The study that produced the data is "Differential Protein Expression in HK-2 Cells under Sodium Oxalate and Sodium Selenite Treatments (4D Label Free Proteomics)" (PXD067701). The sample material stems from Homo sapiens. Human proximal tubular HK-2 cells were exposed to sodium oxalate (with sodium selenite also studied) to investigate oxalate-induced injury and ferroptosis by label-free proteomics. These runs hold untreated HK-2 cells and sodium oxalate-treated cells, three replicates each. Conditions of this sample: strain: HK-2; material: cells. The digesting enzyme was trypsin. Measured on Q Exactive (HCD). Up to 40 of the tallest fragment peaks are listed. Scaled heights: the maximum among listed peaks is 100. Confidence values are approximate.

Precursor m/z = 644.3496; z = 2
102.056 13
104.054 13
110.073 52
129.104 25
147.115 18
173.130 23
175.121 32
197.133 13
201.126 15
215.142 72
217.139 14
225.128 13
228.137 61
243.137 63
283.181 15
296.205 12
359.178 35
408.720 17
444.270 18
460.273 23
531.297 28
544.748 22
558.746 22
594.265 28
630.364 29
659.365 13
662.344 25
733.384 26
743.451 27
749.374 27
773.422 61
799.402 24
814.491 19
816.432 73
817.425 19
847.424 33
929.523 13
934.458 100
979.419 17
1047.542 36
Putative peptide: GGIMLPEK[Carbamyl]SQGK (0.40)
Precursor neutral mass: 1286.685 Da
Ions assigned: 102.056 = imm E; 104.054 = imm M; 129.104 = y(1)-H2O+; 147.115 = y(1)+; 228.137 = b(3)+; 359.178 = b(4)+; 408.720 = y(7)++; 799.402 = y(7)-NH3+; 816.432 = y(7)+; 929.523 = y(8)+